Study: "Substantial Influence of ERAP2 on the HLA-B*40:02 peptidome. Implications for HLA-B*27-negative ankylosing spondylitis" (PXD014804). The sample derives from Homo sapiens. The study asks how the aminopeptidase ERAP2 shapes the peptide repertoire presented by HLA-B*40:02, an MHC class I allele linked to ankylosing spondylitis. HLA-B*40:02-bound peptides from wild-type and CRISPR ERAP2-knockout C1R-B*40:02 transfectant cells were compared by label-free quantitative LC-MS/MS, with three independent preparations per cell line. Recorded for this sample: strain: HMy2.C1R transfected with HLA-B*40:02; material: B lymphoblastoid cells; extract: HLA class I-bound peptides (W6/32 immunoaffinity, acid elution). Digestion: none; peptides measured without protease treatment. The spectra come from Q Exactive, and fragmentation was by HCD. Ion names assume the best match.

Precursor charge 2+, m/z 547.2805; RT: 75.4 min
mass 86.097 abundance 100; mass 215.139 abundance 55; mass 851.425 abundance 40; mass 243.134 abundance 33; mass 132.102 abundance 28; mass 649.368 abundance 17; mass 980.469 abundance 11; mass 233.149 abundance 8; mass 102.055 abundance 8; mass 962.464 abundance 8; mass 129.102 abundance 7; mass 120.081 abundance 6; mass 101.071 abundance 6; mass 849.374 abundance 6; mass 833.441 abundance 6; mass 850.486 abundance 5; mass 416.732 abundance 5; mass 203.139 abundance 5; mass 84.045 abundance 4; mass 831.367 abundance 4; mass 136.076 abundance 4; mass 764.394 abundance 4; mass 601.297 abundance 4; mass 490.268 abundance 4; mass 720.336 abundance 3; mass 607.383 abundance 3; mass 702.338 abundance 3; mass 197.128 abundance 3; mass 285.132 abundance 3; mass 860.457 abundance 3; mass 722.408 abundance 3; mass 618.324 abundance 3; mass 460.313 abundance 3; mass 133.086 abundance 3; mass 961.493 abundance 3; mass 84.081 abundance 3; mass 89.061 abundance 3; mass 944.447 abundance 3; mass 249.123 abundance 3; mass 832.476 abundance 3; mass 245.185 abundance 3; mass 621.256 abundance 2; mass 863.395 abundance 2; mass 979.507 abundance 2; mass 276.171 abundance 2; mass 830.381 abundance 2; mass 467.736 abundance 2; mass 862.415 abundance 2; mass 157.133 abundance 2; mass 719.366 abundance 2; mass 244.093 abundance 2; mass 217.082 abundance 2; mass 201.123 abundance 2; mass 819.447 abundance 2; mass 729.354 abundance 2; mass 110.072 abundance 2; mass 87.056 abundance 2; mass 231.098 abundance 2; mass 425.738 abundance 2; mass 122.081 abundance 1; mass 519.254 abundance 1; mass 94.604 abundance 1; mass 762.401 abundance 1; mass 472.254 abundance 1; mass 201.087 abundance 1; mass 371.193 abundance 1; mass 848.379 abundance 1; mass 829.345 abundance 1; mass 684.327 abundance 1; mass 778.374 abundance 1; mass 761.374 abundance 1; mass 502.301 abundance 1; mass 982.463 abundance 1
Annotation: 132.10 = y1, 502.30 = y4, 649.37 = y5, 764.39 = y6, 851.43 = y7, 980.47 = y8, 243.13 = b2, 863.40 = b7, 962.46 = b8, 944.45 = b8-H2O, 215.14 = a2, 217.08 = int(ES), 84.05 = E-H2O immonium, 86.10 = L/I immonium, 102.06 = E immonium, 120.08 = F immonium
Leading candidate: LESDFRDVL - 99%
PTMs: none; Formula: C48H76N12O17; Calculated monoisotopic mass: 1092.5451 Da; Error: +1.2 ppm; Share of listed intensity explained: 67%; Bond coverage: 7 of 8; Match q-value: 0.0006; Stretches of unproven order: R6-D7
Apparently also in the isolation window: LEQDFKVTL (2+, m/z 546.80): 233.15 = y2, 371.19 = b3, 460.31 = y4, 607.38 = y5, 722.41 = y6, 860.46 = b7, 979.51 = y8